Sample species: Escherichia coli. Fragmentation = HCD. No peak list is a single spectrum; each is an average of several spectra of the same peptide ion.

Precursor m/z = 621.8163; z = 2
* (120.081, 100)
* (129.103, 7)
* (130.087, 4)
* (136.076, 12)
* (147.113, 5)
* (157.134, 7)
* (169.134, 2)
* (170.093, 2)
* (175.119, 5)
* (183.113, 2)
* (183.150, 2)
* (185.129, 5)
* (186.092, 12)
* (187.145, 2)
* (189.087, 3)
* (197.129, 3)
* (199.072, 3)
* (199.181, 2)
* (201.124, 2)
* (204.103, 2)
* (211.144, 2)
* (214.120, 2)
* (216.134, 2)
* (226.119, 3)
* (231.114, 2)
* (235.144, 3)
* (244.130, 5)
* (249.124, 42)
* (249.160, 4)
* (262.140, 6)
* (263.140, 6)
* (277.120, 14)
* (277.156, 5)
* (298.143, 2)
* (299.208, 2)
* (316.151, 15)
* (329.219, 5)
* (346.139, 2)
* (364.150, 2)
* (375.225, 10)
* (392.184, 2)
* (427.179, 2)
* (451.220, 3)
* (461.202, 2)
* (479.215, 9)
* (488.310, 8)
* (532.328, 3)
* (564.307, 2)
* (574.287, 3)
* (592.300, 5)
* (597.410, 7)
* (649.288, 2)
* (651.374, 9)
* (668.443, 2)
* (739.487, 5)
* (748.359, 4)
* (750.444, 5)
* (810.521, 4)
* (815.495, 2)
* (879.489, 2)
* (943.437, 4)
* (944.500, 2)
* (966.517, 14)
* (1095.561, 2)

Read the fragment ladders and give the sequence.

Precursor (2+) at m/z 621.8163: neutral mass 1241.618 Da.

y series | from C-terminus | start H2O + H+ (19.018):
y1 147.113: +128.095 = K
y2 262.140: +115.027 = a gap consistent with D
y3 375.225: +113.085 = L/I
y4 488.310: +113.085 = L/I
y5 651.374: +163.064 = Y
y6 750.444: +99.070 = V
y7 879.489: +129.045 = E
y8 966.517: +87.028 = S
y9 1095.561: +129.044 = E
Gap between the last y ion and the whole peptide (MH+): 147.06 = F

b ladder (N-terminus first), start = proton (1.007):
b2 277.120: +276.113 = possibly E + F
b3 364.150: +87.030 = S

Sequence with mass gaps: FESEVYLL[115.027]K. Each L may be isoleucine.

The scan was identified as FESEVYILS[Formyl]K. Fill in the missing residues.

- S[Formyl]: calculated 115.027, observed 115.027
The peptide's calculated mass is 1241.618 Da.

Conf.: 0.99
What each peak is: 120.081 (immonium F) | 249.124 (a2) | 316.151 (int(SEV)) | 277.120 (b2) | 966.517 (y8) | 136.076 (immonium Y) | 375.225 (y3) | 479.215 (int(SEVY)) | 651.374 (y5) | 488.310 (y4) | 129.103 (y1-H2O) | 262.140 (y2) | 263.140 (int(VY)) | 147.113 (y1) | 277.156 (int(YI)) | 244.130 (y2-H2O) | 750.444 (y6) | 249.160 (int(YI-CO)) | 130.087 (y1-NH3) | 235.144 (int(VY-CO)) | 1095.561 (y9) | 879.489 (y7) | 346.139 (b3-H2O) | 392.184 (int(EVY)) | 364.150 (b3) | 298.143 (int(SEV-H2O))